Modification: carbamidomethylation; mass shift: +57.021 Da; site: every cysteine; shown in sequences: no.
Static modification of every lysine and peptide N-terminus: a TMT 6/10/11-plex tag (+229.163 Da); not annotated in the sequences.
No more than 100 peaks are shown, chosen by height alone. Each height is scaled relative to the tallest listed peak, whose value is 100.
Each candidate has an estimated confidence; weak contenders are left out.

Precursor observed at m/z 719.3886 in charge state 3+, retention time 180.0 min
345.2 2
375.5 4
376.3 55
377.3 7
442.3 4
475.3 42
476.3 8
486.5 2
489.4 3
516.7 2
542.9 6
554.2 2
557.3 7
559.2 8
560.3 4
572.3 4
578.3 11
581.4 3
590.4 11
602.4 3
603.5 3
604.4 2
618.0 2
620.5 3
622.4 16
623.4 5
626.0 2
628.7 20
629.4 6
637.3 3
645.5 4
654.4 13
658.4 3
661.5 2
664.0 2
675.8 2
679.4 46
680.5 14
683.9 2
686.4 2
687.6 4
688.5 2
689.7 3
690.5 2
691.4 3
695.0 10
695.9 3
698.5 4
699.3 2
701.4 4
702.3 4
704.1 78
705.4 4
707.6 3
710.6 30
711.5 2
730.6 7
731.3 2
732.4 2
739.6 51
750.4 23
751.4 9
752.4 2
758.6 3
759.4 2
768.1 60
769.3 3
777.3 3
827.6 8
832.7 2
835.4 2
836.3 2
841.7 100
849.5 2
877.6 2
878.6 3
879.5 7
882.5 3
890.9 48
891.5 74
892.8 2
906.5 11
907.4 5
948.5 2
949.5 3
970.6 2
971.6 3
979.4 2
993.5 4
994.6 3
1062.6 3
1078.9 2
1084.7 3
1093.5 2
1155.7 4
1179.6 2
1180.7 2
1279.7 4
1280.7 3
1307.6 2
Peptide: LVDYGESGEQVAGFVK (confidence 99%)
Modified residues: only the fixed ones | Calculated monoisotopic mass: 2155.1567 Da | Bonds covered: 12 of 15 | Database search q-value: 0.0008 | Source protein: Carboxypeptidase (Ctsa, A6JXC2) | Residues: 440-455 | Organism: Rattus norvegicus | Neutral mass: 2155.144 Da | Peptide ends: one end was not made by the enzyme
Peak assignments: 376.3 y1 +K, 475.3 y2 +V, 622.4 y3 +F, 679.4 y4 +G, 750.4 y5 +A, 849.5 y6 +V, 442.3 b2 +LV, 557.3 b3 +D, 777.3 b5 +YG, 906.5 b6 +E, 993.5 b7 +S, 1179.6 b9 +GE, 590.4 b9^2, 1307.6 b10 +Q, 654.4 b10^2, 704.1 b11^2 +V, 739.6 b12^2 +A, 768.1 b13^2 +G, 841.7 b14^2 +F, 890.9 b15^2 +V, 710.6 y12-NH3^2, 695.0 b11-H2O^2, 377.3 y1 iso1, 476.3 y2 iso1, 623.4 y3 iso1, 680.5 y4 iso1, 751.4 y5 iso1, 1180.7 b9 iso1

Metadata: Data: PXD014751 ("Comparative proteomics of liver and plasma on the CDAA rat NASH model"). Sample origin: Rattus norvegicus. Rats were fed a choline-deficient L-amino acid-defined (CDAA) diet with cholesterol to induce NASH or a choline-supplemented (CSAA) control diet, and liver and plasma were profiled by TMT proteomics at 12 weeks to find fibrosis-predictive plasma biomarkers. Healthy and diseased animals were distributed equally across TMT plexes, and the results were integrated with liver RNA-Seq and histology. Conditions of this sample: strain: Han Wistar (RjHan:WI); time: 12 weeks on diet; diet: CDAA and CSAA animals mixed in one TMT plex. Proteins were digested with trypsin. These are CID spectra acquired on Orbitrap Fusion Lumos. MS2 resolution: low (0.5 m/z tolerance).